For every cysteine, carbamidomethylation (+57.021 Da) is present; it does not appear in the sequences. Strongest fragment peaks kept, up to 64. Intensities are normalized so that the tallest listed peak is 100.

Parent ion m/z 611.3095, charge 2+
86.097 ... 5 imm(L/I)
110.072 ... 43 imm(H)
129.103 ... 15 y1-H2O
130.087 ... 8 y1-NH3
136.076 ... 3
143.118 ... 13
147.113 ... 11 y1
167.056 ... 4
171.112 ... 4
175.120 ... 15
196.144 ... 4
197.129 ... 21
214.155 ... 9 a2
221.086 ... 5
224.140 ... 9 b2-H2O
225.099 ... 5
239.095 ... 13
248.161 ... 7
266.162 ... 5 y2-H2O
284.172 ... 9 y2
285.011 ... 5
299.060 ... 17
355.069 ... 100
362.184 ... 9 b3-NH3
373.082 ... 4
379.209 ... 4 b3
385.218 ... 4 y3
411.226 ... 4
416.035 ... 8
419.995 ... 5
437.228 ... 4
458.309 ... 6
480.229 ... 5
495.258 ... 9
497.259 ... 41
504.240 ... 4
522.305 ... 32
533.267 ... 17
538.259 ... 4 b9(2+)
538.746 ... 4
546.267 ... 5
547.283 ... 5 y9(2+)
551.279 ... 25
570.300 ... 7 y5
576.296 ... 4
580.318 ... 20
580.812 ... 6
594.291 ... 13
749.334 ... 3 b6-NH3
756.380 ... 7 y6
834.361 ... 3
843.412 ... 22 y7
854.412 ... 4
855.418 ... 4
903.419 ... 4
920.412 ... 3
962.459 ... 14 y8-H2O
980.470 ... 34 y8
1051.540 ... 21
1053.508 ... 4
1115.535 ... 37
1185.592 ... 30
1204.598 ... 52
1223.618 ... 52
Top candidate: QLHSWNATHK (prob. 0.99)
Elemental formula: C54H80N18O15; Calculated mass: 1220.6051 Da; Precursor error: -0.5 ppm; Bond coverage: 8 of 9; Precursor neutral mass: 1220.604 Da; Order not fixed by the main ion series: N6-A7

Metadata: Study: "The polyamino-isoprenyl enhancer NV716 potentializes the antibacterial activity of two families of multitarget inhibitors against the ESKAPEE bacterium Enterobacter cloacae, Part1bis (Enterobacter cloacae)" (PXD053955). Material from Enterobacter cloacae was analysed. Experimental condition: strain: ATCC 23355; material: cell lysate; extract: streptavidin enrichment of click-labelled proteins. Proteins were proteolysed with trypsin. The measurements were made on Q Exactive Plus. Charge deconvolution was applied to those fragments whose charge was readable.